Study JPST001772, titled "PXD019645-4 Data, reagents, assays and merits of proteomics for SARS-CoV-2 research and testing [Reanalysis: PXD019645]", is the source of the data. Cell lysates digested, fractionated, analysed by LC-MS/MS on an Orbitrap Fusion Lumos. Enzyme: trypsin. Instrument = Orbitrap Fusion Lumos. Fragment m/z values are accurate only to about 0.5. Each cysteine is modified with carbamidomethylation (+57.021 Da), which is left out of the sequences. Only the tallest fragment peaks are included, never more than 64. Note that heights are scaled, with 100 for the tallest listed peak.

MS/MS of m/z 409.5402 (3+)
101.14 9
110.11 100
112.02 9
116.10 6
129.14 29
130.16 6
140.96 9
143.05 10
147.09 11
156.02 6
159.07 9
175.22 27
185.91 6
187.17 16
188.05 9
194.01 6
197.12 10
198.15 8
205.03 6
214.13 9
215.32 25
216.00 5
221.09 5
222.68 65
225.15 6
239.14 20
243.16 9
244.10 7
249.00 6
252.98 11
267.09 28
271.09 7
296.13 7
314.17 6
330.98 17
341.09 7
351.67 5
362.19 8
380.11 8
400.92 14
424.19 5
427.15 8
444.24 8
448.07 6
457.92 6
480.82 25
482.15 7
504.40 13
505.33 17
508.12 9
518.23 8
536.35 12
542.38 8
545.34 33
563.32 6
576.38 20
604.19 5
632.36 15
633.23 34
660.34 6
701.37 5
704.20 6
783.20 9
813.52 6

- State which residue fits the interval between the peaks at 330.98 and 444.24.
  The residue matching the gap of 113.26 is leucine or isoleucine (L/I), residue mass 113.08.

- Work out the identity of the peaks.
  y1 +R 175.22, y2 +R 330.98, y3 +L 444.24, y3++ 222.68, y6++ +QCD 424.19, y7++ +L 480.82, y8++ +E 545.34, b2 +HE 267.09, b3 +L 380.11, b4 +Q 508.12, b6 +CD 783.20, y2-NH3 314.17, b2-H2O 249.00, b3-H2O 362.19, a2 239.14, H immonium 110.11

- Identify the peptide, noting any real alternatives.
    HELQCDLRR (confident)

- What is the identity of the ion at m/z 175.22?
  The ion at m/z 175.22 is y1, corresponding to the last residue (R), charge 1+.

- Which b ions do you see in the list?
  b2, b3, b4 and b6.

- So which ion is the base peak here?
  m/z 110.11 is H immonium: the immonium ion of histidine.

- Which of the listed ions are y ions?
  y1, y2, y3, y6, y7 and y8.